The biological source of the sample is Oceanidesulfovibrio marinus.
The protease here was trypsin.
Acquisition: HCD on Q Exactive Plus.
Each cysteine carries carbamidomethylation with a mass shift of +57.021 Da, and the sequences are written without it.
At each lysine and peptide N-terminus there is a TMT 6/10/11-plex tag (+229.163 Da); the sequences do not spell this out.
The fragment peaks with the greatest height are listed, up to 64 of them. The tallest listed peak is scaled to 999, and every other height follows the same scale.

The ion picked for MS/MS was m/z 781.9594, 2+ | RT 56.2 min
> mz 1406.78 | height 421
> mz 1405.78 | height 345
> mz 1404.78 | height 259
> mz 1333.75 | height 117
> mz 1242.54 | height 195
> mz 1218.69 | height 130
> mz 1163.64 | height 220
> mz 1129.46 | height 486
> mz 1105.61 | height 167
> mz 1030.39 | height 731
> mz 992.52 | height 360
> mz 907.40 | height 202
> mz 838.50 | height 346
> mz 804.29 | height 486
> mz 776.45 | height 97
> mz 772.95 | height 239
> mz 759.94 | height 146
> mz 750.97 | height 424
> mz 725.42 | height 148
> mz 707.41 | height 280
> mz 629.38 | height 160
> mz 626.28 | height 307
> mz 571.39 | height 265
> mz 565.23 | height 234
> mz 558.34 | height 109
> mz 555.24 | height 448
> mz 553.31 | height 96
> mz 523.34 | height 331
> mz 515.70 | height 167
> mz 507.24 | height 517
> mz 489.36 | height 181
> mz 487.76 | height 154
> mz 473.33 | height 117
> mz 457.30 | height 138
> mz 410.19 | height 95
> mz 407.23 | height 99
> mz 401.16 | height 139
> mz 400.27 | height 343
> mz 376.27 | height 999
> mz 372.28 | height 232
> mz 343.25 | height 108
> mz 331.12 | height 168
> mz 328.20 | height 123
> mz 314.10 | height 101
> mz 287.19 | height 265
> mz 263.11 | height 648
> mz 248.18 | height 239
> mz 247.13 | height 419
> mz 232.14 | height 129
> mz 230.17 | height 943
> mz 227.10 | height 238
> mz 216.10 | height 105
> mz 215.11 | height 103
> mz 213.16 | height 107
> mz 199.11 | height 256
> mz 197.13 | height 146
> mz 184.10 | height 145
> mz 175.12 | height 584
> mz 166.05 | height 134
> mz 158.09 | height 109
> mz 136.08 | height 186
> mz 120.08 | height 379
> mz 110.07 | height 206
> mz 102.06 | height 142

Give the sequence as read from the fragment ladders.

The precursor has m/z 781.9594 and charge 2+, which gives a neutral mass of 1561.904 Da.

y series, read from the C-terminus, starting from water plus a proton (19.018):
y1 175.12: +156.10 = R
y2 232.14: +57.02 = G
y(n) 571.39: +339.25 = an unassigned stretch
y(n) 1163.64: +592.25 = an unassigned stretch
From the final y ion to the whole peptide (MH+): 399.27 = perhaps A + V, or G + L/I, after taking off the terminal +229.16 (order unknown)

The b series goes from the N-terminus, and its starting value is a proton (1.007):
b1 287.19: +286.18 = G with the terminal +229.16
b2 400.27: +113.08 = L/I
b3 457.30: +57.03 = G
b4 558.34: +101.04 = T
b5 629.38: +71.04 = A
b6 776.45: +147.07 = F
b8 992.52: +216.07 = perhaps D + T, or E + S (order unknown)
b9 1105.61: +113.09 = L/I
b10 1218.69: +113.08 = L/I
The last b ion falls 326.21 short of MH+ minus water, which corresponds to an unassigned stretch

b 1218.69 plus y 232.14 differs from the neutral mass plus two protons by 113.09 = L/I

Combined: GLGTAF[gap 216.07]LLLGR. These steps give only the mass of each gap. Any L could be I.

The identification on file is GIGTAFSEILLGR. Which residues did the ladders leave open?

216.07: SE, 216.075 by calculation
Calculated mass 1561.903 Da; observed 1561.904 Da.

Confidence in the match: near certain
Peak annotations:
102.06  immonium E
120.08  immonium F
158.09  y1-NH3
175.12  y1
215.11  y2-NH3
230.17  tag ion
232.14  y2
287.19  b1
328.20  y3-NH3
372.28  a2
400.27  b2
457.30  b3
558.34  b4
571.39  y5
629.38  b5
772.95  p-H2O^2
776.45  b6
992.52  b8
1105.61  b9
1163.64  y11
1218.69  b10